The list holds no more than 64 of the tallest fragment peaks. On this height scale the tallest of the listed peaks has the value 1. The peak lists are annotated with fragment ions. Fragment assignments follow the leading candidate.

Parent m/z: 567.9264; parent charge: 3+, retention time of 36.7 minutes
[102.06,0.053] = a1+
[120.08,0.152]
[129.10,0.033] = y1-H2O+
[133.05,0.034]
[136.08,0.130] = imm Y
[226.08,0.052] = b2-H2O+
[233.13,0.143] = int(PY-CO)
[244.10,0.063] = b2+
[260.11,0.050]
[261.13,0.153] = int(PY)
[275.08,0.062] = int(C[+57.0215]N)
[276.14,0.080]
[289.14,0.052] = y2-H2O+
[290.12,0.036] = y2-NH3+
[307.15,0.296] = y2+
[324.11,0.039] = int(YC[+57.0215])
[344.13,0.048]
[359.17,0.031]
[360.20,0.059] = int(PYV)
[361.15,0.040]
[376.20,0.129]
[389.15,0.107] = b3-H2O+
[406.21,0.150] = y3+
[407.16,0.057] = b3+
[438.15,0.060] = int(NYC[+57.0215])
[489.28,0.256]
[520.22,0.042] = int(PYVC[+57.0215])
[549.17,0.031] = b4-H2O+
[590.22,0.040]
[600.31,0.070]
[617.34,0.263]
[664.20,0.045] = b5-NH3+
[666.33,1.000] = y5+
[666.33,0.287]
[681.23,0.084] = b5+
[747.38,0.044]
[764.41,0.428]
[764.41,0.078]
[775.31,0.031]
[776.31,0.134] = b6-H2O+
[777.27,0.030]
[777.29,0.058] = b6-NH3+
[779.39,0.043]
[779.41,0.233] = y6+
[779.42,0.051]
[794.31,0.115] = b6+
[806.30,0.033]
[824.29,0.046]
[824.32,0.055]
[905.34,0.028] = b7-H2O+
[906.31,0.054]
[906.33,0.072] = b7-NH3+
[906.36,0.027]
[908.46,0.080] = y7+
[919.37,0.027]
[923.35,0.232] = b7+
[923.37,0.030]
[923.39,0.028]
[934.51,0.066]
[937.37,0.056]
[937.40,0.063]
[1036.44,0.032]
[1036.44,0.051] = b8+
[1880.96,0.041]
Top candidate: ENYC[+57.0215]NLELPYVC[+57.0215]K
How sure: high, 99%
Mods: carbamidomethylation on C4 and carbamidomethylation on C12 | Mass error: +2.1 ppm | Explained intensity: 58% | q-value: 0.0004 | Neutral mass: 1700.757 Da | Residues whose order the peaks leave open: E1-N2, C4-N5, P9-Y10, C12-K13

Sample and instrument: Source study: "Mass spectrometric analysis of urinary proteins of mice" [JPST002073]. Sample: Mus musculus. The study identifies urinary proteins that rise when proximal tubular endocytic uptake via megalin is lost. Urine from conditional megalin knockout mice was compared with control mice, and urine from cilastatin-treated C57BL/6J mice with vehicle-treated mice, with four mice per group and two injections per sample. Sample details: material: urine. Digestion protease: trypsin. Acquired on TripleTOF 5600.